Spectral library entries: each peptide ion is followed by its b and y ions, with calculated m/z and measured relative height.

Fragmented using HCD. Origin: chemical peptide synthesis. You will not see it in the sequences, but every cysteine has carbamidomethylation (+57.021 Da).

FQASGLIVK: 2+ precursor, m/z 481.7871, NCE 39
- <p m="147.113" h="82"/> [y1]
- <p m="246.181" h="100"/> [y2]
- <p m="276.134" h="68"/> [b2]
- <p m="308.705" h="2"/> [y6^2+]
- <p m="347.171" h="8"/> [b3]
- <p m="359.265" h="52"/> [y3]
- <p m="472.349" h="10"/> [y4]
- <p m="529.371" h="20"/> [y5]
- <p m="604.309" h="2"/> [b6]
- <p m="616.403" h="33"/> [y6]
- <p m="687.440" h="66"/> [y7]
- <p m="815.499" h="4"/> [y8]

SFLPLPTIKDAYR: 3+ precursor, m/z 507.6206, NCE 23
- <p m="235.108" h="33"/> [b2]
- <p m="348.192" h="10"/> [b3]
- <p m="482.267" h="15"/> [y8^2+]
- <p m="538.809" h="2"/> [y9^2+]
- <p m="587.335" h="100"/> [y10^2+]
- <p m="643.877" h="37"/> [y11^2+]
- <p m="963.526" h="2"/> [y8]

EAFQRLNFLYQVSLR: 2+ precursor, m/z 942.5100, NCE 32
- <p m="175.119" h="52"/> [y1]
- <p m="201.087" h="9"/> [b2]
- <p m="288.203" h="6"/> [y2]
- <p m="375.235" h="14"/> [y3]
- <p m="474.303" h="12"/> [y4]
- <p m="503.759" h="3"/> [b8^2+]
- <p m="560.301" h="8"/> [b9^2+]
- <p m="602.362" h="15"/> [y5]
- <p m="632.315" h="16"/> [b5]
- <p m="641.833" h="9"/> [b10^2+]
- <p m="704.907" h="3"/> [y11^2+]
- <p m="705.862" h="3"/> [b11^2+]
- <p m="745.399" h="8"/> [b6]
- <p m="765.425" h="25"/> [y6]
- <p m="768.936" h="3"/> [y12^2+]
- <p m="859.442" h="7"/> [b7]
- <p m="877.989" h="88"/> [y14^2+]
- <p m="878.509" h="100"/> [y7]
- <p m="1006.510" h="12"/> [b8]
- <p m="1025.578" h="23"/> [y8]
- <p m="1119.595" h="23"/> [b9]
- <p m="1139.621" h="33"/> [y9]
- <p m="1252.705" h="33"/> [y10]
- <p m="1282.658" h="18"/> [b10]
- <p m="1410.716" h="9"/> [b11]
- <p m="1509.785" h="7"/> [b12]
- <p m="1709.901" h="3"/> [b14]

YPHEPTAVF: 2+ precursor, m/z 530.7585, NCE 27
- <p m="166.086" h="89"/> [y1]
- <p m="265.155" h="18"/> [y2]
- <p m="363.166" h="1"/> [b6^2+]
- <p m="398.182" h="2"/> [b3]
- <p m="398.685" h="9"/> [b7^2+]
- <p m="448.219" h="4"/> [b8^2+]
- <p m="527.225" h="13"/> [b4]
- <p m="534.292" h="1"/> [y5]
- <p m="725.325" h="5"/> [b6]
- <p m="796.362" h="100"/> [b7]
- <p m="895.431" h="70"/> [b8]

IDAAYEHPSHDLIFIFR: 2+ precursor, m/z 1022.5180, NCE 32
- <p m="175.119" h="8"/> [y1]
- <p m="229.118" h="8"/> [b2]
- <p m="300.155" h="10"/> [b3]
- <p m="322.187" h="4"/> [y2]
- <p m="371.193" h="7"/> [b4]
- <p m="530.801" h="2"/> [y8^2+]
- <p m="534.256" h="3"/> [b5]
- <p m="582.340" h="7"/> [y4]
- <p m="622.843" h="8"/> [y10^2+]
- <p m="663.298" h="3"/> [b6]
- <p m="691.372" h="13"/> [y11^2+]
- <p m="800.357" h="17"/> [b7]
- <p m="808.508" h="20"/> [y6]
- <p m="837.425" h="3"/> [y13^2+]
- <p m="908.462" h="18"/> [y15^2+]
- <p m="923.535" h="11"/> [y7]
- <p m="965.976" h="3"/> [y16^2+]
- <p m="1060.594" h="7"/> [y8]
- <p m="1147.626" h="15"/> [y9]
- <p m="1244.679" h="100"/> [y10]
- <p m="1381.738" h="21"/> [y11]
- <p m="1510.780" h="8"/> [y12]
- <p m="1673.844" h="3"/> [y13]